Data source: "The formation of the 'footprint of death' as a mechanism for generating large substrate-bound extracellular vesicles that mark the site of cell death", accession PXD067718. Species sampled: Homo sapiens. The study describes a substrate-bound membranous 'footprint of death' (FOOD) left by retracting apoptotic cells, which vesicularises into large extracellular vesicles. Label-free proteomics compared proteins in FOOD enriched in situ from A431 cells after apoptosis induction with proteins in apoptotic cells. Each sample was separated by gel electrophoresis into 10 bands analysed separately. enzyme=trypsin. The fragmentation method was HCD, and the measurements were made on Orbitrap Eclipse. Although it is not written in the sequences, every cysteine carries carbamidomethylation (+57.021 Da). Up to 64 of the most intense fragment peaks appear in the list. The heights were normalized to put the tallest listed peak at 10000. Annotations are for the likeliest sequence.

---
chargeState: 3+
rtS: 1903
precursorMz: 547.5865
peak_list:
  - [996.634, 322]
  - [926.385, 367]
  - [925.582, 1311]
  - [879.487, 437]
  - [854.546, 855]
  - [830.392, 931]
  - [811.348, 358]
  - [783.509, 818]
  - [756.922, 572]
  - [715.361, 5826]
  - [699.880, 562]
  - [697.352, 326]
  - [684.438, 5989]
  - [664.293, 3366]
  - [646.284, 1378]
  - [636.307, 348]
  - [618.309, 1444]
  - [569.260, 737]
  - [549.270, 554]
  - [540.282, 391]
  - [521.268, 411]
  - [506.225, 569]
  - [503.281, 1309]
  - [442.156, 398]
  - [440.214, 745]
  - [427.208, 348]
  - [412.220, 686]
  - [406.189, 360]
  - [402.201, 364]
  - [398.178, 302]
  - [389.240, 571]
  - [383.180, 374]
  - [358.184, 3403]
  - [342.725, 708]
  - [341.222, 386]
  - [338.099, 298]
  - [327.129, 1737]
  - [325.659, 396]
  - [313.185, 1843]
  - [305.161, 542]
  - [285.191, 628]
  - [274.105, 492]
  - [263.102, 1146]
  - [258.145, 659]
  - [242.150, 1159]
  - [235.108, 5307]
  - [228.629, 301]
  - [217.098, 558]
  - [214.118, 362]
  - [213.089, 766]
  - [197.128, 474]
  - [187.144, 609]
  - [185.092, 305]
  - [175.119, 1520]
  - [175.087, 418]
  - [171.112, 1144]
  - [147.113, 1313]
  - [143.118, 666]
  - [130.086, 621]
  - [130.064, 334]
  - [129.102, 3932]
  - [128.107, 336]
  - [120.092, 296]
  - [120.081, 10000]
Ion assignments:
147.11  y1
389.24  y3
503.28  y4
618.31  y5
715.36  y6
358.18  y6^2
830.39  y7
263.10  b2
506.23  b4
664.29  b6
926.39  b8
129.10  y1-H2O
130.09  y1-NH3
258.15  y2-H2O
697.35  y6-H2O
646.28  b6-H2O
235.11  a2
185.09  int. DP-CO
213.09  int. DP
274.11  int. DGT
327.13  int. PDN
402.20  int. KDGT
440.21  int. PDNL
442.16  int. DPDN
569.26  int. PDNLE
120.08  immonium F
Candidates, best first:
1. DFKDGTFDPDNLEK 99%
Chemical formula: C72H105N17O27
Calculated mass: 1639.7366 Da
Share of listed intensity explained: 63%
Cleavages seen: 9 of 13
Organism: Homo sapiens
Measured neutral mass: 1639.738 Da
Looks chimeric with: VAAAVPVIISR [z=2] - b2 171.11, y1 175.12, b3 242.15, b4 313.19, y6 684.44, y7 783.51, y8 854.55, y9 925.58